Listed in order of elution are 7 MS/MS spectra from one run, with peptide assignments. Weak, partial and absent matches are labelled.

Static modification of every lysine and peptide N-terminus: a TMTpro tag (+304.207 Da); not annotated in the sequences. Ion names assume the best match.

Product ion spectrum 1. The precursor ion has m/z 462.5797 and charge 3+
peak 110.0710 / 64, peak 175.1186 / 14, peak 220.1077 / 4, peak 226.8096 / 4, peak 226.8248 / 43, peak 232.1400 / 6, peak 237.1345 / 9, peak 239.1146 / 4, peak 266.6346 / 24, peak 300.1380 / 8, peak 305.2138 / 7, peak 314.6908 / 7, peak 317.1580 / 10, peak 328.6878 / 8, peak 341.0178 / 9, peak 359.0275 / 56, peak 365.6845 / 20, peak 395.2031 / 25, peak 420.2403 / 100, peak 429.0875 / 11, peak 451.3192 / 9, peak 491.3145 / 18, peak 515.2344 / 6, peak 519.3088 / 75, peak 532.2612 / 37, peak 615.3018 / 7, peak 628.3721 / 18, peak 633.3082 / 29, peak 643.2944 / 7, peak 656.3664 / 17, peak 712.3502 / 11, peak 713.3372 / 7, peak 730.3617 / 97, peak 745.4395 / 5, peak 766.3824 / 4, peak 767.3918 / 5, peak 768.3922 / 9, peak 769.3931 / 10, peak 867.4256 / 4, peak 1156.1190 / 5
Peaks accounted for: 175.1186 = y1, 232.1400 = y2, 395.2031 = y3, 532.2612 = y4, 266.6346 = y4^2, 633.3082 = y5, 317.1580 = y5^2, 730.3617 = y6, 365.6845 = y6^2, 867.4256 = y7, 420.2403 = b1, 519.3088 = b2, 656.3664 = b3, 328.6878 = b3^2, 515.2344 = y4-NH3, 615.3018 = y5-H2O, 712.3502 = y6-H2O, 713.3372 = y6-NH3, 491.3145 = a2, 628.3721 = a3, 237.1345 = internal VH, 239.1146 = internal TH, 110.0710 = imm H, 305.2138 = intact tag
ID: DVHPTHYGR [0.99]
Theoretical neutral mass: 1384.7172 Da
Intensity explained: 76%
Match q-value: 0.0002
Protein match: DNA-directed RNA polymerase subunit beta (rpoB, Q6MJ09)
Measured neutral mass: 1384.717 Da
Order taken from the database: none

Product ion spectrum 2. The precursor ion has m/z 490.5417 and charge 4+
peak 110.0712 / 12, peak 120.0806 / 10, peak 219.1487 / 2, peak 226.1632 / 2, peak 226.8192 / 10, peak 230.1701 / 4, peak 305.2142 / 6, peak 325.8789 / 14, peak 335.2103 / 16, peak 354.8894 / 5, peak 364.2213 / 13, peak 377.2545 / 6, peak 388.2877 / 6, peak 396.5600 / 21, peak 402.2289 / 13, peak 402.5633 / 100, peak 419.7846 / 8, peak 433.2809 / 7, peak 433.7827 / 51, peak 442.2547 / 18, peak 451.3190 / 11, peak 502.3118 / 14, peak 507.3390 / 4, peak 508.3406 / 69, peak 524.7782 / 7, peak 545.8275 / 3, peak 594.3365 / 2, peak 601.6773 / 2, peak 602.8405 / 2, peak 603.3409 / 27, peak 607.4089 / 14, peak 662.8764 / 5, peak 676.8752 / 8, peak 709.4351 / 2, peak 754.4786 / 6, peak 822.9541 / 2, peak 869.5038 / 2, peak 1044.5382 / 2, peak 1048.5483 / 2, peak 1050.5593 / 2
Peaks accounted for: 451.3190 = y1, 226.1632 = y1^2, 508.3406 = y2, 607.4089 = y3, 754.4786 = y4, 869.5038 = y5, 433.7827 = b2^2, 502.3118 = b3^2, 335.2103 = b3^3, 545.8275 = b4^2, 364.2213 = b4^3, 603.3409 = b5^2, 402.5633 = b5^3, 676.8752 = b6^2, 594.3365 = b5-H2O^2, 110.0712 = imm H, 120.0806 = imm F, 305.2142 = intact tag
ID: EKHSDFVGK [0.99]
Theoretical neutral mass: 1958.1407 Da
Intensity explained: 72%
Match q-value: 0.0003
Protein match: Ribosomal protein uS12 methylthiotransferase RimO (rimO, Q6MGT1)
Measured neutral mass: 1958.138 Da
Order taken from the database: E1-K2

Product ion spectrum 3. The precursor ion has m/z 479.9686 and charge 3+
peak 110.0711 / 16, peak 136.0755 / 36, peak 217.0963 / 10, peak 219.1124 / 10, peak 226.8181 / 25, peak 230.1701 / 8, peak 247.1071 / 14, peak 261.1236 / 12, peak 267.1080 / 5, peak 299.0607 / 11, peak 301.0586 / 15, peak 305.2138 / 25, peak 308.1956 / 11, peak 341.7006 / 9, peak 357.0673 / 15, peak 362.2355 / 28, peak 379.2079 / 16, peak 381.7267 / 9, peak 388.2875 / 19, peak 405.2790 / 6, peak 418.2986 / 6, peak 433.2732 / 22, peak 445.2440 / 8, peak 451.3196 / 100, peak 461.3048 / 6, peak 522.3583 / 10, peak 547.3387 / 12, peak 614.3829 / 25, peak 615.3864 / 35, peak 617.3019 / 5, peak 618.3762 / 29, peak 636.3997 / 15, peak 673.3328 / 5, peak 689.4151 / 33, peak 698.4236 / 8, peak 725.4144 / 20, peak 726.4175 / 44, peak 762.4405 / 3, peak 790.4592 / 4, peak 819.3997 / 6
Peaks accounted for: 451.3196 = y1, 522.3583 = y2, 636.3997 = y3, 418.2986 = b1, 547.3387 = b2, 618.3762 = b3, 689.4151 = b4, 305.2138 = intact tag
ID: LEAAINAK [0.99]
Theoretical neutral mass: 1436.8848 Da
Intensity explained: 33%
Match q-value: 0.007
Protein match: Aspartate aminotransferase (aspC, Q6MQ59)
Measured neutral mass: 1436.884 Da
Order taken from the database: none

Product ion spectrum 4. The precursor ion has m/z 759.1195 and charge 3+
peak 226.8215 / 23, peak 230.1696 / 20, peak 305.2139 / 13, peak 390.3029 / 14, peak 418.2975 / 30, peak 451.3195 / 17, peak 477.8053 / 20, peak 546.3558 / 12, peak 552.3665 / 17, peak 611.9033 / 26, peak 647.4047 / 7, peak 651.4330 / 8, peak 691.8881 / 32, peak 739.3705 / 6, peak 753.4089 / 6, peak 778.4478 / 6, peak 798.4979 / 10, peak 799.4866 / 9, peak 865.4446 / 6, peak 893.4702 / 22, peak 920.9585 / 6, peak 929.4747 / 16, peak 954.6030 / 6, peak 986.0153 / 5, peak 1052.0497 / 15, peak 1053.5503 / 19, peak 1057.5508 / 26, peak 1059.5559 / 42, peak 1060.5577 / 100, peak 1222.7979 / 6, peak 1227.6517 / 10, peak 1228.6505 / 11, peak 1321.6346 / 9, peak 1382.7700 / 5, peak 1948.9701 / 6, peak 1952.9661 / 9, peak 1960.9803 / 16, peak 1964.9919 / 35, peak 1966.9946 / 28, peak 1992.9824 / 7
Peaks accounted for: 451.3195 = y1, 1222.7979 = y5, 611.9033 = y5^2, 1053.5503 = b8, 305.2139 = intact tag
ID: YGGATLADPEKIK [0.60]
Measured neutral mass: 2274.337 Da
Probable co-eluting peptide: IQTMDNQADRFVTK, charge 3, m/z 759.08; its peaks: 546.3558 = b2, 552.3665 = y2, 647.4047 = b3, 651.4330 = y3, 778.4478 = b4, 893.4702 = b5, 954.6030 = y5, 1321.6346 = b9, 1382.7700 = y9

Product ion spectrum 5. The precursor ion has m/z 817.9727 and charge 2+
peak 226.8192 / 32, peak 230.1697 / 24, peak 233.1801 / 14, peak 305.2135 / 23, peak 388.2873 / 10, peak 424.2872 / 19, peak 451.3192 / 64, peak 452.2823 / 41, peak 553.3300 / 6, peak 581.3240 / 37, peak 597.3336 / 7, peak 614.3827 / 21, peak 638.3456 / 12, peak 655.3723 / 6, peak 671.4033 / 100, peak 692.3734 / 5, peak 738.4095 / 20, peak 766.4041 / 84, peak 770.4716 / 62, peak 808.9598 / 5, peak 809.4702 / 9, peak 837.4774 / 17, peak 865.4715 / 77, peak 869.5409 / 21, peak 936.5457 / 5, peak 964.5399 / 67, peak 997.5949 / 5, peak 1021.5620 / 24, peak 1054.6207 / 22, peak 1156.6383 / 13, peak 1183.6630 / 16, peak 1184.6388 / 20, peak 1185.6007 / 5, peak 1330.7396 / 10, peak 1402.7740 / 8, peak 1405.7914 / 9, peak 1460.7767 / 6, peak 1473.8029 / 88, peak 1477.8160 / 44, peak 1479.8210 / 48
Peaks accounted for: 451.3192 = y1, 614.3827 = y2, 671.4033 = y3, 770.4716 = y4, 869.5409 = y5, 997.5949 = y6, 1054.6207 = y7, 1183.6630 = y8, 452.2823 = b1, 581.3240 = b2, 638.3456 = b3, 766.4041 = b4, 865.4715 = b5, 964.5399 = b6, 1021.5620 = b7, 424.2872 = a1, 553.3300 = a2, 738.4095 = a4, 837.4774 = a5, 936.5457 = a6, 808.9598 = precursor-H2O^2, 305.2135 = intact tag
ID: FEGQVVGYK [0.99]
Theoretical neutral mass: 1633.9325 Da
Intensity explained: 68%
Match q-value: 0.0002
Protein match: Pilus assembly protein PilO (pilO, Q6MPI8)
Measured neutral mass: 1633.931 Da
Order taken from the database: none

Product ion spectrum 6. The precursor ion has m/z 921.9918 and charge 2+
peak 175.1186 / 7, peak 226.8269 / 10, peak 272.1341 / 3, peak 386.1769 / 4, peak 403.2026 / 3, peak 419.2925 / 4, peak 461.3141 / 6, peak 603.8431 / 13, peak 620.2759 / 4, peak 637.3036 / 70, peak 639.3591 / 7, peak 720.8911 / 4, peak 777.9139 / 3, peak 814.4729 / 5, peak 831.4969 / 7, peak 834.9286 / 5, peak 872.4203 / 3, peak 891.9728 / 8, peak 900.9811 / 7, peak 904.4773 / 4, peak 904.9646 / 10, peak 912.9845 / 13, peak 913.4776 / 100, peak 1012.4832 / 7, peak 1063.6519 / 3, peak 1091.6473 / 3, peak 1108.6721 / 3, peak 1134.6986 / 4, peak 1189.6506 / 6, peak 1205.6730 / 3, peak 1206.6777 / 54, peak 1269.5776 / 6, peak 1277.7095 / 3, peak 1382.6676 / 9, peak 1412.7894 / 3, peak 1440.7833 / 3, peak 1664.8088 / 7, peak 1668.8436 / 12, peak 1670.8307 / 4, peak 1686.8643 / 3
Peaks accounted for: 175.1186 = y1, 403.2026 = y3, 637.3036 = y5, 1012.4832 = y8, 1269.5776 = y11, 1382.6676 = y12, 461.3141 = b1, 831.4969 = b5, 1091.6473 = b7, 1206.6777 = b8, 603.8431 = b8^2, 1277.7095 = b9, 639.3591 = b9^2, 1440.7833 = b10, 720.8911 = b10^2, 777.9139 = b11^2, 1668.8436 = b12, 834.9286 = b12^2, 272.1341 = y2-NH3, 386.1769 = y3-NH3, 620.2759 = y5-NH3, 814.4729 = b5-NH3, 1189.6506 = b8-NH3, 1063.6519 = a7, 1412.7894 = a10, 912.9845 = precursor-H2O^2, 913.4776 = precursor-NH3^2
ID: RLAGEFLDAYNNR [0.99]
Theoretical neutral mass: 1841.9709 Da
Intensity explained: 84%
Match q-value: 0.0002
Protein match: Small ribosomal subunit protein uS7 (rpsG, Q6MJ12)
Measured neutral mass: 1841.969 Da
Order taken from the database: A3-E5, F6-L7

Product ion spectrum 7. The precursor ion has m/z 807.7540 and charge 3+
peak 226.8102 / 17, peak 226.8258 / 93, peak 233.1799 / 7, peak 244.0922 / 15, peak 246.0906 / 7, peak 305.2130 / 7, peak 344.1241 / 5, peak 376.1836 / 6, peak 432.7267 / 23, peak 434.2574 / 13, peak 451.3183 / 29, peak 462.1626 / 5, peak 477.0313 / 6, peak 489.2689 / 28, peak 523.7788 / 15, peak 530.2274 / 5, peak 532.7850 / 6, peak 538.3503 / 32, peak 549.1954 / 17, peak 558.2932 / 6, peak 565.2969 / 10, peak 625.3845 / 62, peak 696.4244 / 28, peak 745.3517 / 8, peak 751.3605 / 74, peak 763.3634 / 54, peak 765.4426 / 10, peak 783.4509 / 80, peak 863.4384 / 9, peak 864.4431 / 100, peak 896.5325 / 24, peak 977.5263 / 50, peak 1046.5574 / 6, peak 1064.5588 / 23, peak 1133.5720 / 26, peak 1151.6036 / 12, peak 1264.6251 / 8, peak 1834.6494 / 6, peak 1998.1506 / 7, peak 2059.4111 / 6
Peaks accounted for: 451.3183 = y1, 538.3503 = y2, 625.3845 = y3, 696.4244 = y4, 783.4509 = y5, 896.5325 = y6, 434.2574 = b1, 565.2969 = b2, 751.3605 = b4, 864.4431 = b5, 977.5263 = b6, 1064.5588 = b7, 765.4426 = y5-H2O, 1046.5574 = b7-H2O, 1133.5720 = b8-H2O, 1264.6251 = b9-H2O, 244.0922 = internal NE, 246.0906 = internal MN, 462.1626 = internal SMNE, 305.2130 = intact tag
ID: EMGELLSSMNEISASSK [0.99]
Theoretical neutral mass: 2420.2424 Da
Intensity explained: 65%
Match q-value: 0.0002
Protein match: Methyl-accepting chemotaxis protein (mcp, Q6MNZ1)
Measured neutral mass: 2420.240 Da
Order taken from the database: G3-E4, S8-E11

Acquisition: The analysed material came from Bdellovibrio bacteriovorus HD100. Experimental condition: strain: HD100 and K-12 MG1655; material: cell pellet; genotype: wild type; medium: Ca/HEPES buffer. Enzymatic digestion was performed using trypsin. The instrument in this experiment was Orbitrap Fusion Lumos.